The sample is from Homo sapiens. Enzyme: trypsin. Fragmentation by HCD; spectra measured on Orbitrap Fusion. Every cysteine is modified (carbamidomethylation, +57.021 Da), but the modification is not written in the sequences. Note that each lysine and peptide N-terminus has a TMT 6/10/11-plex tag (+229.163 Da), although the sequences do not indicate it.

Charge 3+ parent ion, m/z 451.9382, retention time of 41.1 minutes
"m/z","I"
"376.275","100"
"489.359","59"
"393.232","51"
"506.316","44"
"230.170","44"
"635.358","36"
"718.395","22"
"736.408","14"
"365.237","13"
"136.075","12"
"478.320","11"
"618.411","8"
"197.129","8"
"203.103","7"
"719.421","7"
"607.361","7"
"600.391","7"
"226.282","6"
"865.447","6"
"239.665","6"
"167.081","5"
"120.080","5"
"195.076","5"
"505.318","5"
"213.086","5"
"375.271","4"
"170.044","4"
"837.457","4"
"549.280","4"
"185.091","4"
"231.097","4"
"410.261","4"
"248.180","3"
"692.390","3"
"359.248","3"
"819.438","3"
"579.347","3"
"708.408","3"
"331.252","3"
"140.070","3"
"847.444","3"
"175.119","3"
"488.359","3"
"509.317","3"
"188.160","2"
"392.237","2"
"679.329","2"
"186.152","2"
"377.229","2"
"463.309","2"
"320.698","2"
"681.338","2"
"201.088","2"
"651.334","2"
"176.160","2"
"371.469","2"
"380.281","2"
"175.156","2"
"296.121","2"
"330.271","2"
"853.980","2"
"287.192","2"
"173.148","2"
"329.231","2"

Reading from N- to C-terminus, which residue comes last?
Lysine, symbol K.

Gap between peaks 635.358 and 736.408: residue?
Gap of 101.050 observed, consistent with residue mass 101.048 for threonine (T).

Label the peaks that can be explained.
y1 +K 376.275
y2 +L 489.359
b1 +Y 393.232
b2 +I 506.316
b3 +E 635.358
b4 +T 736.408
b5 +E 865.447
y1-NH3 359.248
y3-H2O 600.391
b4-H2O 718.395
b5-H2O 847.444
a1 365.237
a2 478.320
a3 607.361
a4 708.408
a5 837.457
internal ET-CO 203.103
internal ET-H2O 213.086
internal ET 231.097
immonium Y 136.075
cleaved tag 230.170

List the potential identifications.
1. YIETELK (confidence 98%)

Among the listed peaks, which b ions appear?
b1, b2, b3, b4 and b5.

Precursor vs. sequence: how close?
Theoretical m/z 451.9392; mass error -2.2 ppm.

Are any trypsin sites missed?
None.

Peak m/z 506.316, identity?
The annotation at m/z 506.316 is b2, which stands for the first 2 residues (YI), charge 1+.